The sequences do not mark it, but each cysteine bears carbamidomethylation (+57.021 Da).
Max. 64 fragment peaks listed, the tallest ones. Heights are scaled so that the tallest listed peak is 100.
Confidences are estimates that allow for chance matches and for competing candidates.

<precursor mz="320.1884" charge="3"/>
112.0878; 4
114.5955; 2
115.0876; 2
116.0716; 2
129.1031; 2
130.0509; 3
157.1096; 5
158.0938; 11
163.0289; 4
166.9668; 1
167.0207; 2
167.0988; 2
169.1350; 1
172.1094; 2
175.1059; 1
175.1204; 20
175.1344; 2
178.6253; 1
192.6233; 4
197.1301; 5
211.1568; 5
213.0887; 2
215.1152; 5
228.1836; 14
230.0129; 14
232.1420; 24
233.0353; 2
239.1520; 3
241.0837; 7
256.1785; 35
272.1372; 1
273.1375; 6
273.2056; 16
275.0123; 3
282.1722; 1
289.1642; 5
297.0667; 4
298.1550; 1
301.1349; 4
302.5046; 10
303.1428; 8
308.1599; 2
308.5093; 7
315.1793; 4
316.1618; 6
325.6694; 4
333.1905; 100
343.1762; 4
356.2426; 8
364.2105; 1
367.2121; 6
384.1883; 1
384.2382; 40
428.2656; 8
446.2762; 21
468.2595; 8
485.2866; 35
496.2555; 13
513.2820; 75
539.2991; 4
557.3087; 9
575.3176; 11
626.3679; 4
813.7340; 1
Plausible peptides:
* RVQELTGR - 99%
Modified residues: none
Chemical formula: C39H71N15O13
Calculated mass: 957.5356 Da
Error: +8.1 ppm
Cleavages seen: 6 of 7
Protein match: UDP-glucose 4-epimerase (GALE, Q14376)
Measured neutral mass: 957.543 Da
Assignments: 175.1204 y_1; 232.1420 y_2; 333.1905 y_3; 167.0988 y_3 2+; 446.2762 y_4; 575.3176 y_5; 256.1785 b_2; 384.2382 b_3; 192.6233 b_3 2+; 513.2820 b_4; 626.3679 b_5; 364.2105 b_6 2+; 157.1096 y_1-H2O; 158.0938 y_1-NH3; 215.1152 y_2-NH3; 315.1793 y_3-H2O; 316.1618 y_3-NH3; 428.2656 y_4-H2O; 557.3087 y_5-H2O; 239.1520 b_2-NH3; 367.2121 b_3-NH3; 496.2555 b_4-NH3; 228.1836 a_2; 356.2426 a_3; 485.2866 a_4; 112.0878 immonium R-NH3

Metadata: The sample is from Homo sapiens. Proteins were subjected to digestion with trypsin. Which fragmentation method? HCD.